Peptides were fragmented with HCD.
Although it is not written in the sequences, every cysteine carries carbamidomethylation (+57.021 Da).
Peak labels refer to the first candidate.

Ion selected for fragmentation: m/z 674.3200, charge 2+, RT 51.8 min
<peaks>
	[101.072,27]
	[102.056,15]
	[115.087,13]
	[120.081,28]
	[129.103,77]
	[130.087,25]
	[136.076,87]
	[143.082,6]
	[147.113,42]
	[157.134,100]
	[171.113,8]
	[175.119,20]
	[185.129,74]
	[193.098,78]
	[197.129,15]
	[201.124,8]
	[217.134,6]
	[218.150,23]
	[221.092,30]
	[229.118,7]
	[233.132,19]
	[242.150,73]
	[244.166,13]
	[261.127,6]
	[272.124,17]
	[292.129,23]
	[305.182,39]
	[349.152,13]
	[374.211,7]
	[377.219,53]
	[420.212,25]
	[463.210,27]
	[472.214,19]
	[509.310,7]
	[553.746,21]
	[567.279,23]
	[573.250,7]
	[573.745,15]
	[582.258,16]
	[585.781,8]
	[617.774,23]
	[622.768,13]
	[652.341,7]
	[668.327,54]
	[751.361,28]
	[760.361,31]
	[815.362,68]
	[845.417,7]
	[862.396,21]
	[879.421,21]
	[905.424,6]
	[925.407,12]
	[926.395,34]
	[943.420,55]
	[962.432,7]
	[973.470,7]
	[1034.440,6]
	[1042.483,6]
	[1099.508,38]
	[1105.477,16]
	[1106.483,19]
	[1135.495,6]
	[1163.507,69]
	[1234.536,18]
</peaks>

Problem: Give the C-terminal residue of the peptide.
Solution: Lysine, i.e. K.

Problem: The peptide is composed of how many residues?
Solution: Length: 12 residues.

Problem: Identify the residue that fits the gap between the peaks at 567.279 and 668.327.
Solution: Delta = 101.048; match: threonine (T) (residue mass 101.048).

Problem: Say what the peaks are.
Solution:
147.113 → y1+
218.150 → y2+
305.182 → y3+
420.212 → y4+
567.279 → y5+
668.327 → y6+
815.362 → y7+
943.420 → y8+
472.214 → y8++
1106.483 → y9+
553.746 → y9++
1163.507 → y10+
582.258 → y10++
1234.536 → y11+
617.774 → y11++
185.129 → b2+
242.150 → b3+
129.103 → y1-H2O+
130.087 → y1-NH3+
201.124 → y2-NH3+
751.361 → y7-CH4SO+
879.421 → y8-CH4SO+
925.407 → y8-H2O+
926.395 → y8-NH3+
463.210 → y8-H2O++
1042.483 → y9-CH4SO+
1099.508 → y10-CH4SO+
573.250 → y10-H2O++
573.745 → y10-NH3++
157.134 → a2+
193.098 → GY-CO internal
221.092 → GY internal
292.129 → YQ internal
349.152 → GYQ internal
101.072 → immonium Q
120.081 → immonium F
136.076 → immonium Y

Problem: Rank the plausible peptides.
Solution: LAGYQM[Oxidation]TFDSAK
Probability correct: 99%

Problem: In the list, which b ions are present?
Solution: b2 and b3.

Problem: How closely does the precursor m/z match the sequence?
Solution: Theoretical m/z 674.3161; mass error +5.8 ppm.

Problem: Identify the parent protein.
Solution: Non-selective voltage-gated ion channel VDAC2 (VDAC2, P45880), residues 161 to 172.

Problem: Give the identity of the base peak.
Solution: The peak at m/z 157.134 is the ion a2+, which here means the first 2 residues (LA), charge 1+, minus CO.